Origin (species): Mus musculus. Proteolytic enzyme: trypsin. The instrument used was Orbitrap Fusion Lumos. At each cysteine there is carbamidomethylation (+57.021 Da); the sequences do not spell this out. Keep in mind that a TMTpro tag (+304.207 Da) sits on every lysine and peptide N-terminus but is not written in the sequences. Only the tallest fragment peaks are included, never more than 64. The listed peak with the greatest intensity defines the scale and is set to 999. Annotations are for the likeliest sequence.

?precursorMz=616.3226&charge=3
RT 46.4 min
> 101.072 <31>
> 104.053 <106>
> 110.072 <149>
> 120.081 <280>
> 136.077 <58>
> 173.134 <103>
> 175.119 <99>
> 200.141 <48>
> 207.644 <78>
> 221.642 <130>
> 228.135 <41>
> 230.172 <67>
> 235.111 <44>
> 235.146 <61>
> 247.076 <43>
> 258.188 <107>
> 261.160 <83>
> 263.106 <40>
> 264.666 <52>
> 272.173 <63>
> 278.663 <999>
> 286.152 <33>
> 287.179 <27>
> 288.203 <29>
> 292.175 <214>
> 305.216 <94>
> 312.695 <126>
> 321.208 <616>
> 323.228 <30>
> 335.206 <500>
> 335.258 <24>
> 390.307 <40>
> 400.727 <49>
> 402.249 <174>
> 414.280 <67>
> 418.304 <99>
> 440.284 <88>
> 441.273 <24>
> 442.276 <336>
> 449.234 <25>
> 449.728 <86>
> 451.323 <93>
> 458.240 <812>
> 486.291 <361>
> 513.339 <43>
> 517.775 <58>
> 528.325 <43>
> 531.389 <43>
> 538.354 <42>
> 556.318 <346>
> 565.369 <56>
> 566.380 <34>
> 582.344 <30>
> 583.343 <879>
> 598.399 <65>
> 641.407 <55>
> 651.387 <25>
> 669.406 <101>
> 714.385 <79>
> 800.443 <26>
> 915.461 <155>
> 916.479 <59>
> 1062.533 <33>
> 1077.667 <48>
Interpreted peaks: 175.119 = y1 +R | 288.203 = y2 +L | 714.385 = y6 | 442.276 = b1 +H | 221.642 = b1²⁺ | 556.318 = b2 +N | 278.663 = b2²⁺ | 414.280 = a1 | 528.325 = a2 | 110.072 = H immonium | 136.077 = Y immonium | 305.216 = whole tag
Best candidate: HNYEGVETHTSLR
Probability correct: 0.80
Other possibilities: none of these (0.20)
Measured neutral mass: 1845.946 Da